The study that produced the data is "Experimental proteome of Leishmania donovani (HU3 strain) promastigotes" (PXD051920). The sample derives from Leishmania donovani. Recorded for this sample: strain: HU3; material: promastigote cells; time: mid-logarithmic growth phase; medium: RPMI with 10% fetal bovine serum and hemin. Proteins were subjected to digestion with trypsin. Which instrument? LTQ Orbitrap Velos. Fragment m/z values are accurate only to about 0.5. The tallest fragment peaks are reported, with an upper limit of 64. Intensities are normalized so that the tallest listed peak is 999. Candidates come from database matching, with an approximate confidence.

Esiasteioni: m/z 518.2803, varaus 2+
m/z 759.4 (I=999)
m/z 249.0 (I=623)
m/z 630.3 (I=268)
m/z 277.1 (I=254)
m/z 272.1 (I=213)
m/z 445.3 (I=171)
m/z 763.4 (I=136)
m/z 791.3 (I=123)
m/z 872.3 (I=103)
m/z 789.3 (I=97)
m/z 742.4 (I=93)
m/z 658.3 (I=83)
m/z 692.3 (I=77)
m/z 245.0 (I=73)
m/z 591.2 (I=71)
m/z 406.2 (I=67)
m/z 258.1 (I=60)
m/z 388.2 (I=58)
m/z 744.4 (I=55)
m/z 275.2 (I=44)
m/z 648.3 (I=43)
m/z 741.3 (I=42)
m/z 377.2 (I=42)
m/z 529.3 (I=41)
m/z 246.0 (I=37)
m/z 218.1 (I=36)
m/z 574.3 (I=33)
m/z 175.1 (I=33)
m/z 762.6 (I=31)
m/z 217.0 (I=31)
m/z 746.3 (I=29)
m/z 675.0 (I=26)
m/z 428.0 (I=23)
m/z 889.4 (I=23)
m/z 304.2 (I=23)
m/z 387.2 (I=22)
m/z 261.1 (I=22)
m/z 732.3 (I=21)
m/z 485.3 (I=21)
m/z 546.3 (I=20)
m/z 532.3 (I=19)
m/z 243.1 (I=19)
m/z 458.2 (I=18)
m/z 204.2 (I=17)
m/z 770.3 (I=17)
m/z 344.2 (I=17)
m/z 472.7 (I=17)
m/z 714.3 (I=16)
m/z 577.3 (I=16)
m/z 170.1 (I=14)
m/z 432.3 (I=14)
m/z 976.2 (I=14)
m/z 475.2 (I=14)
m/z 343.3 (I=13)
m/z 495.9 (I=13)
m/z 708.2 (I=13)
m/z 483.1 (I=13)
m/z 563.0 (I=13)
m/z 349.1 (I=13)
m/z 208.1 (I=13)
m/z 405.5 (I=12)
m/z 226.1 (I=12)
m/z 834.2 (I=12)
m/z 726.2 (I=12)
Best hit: YLENAGLQK
P(correct): 99%
Modifications: none
Precursor error: +6.2 ppm
Backbone bonds with an ion: 6 of 8
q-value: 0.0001
Assigned peaks: y2 275.2; y4 445.3; y6 630.3; y7 759.4; b2 277.1; b3 406.2; b5 591.2; b6 648.3; b8 889.4; y2-NH3 258.1; y7-H2O 741.3; y7-NH3 742.4; b5-NH3 574.3; b7-NH3 744.4; a2 249.0; y8 or b8-NH3 872.3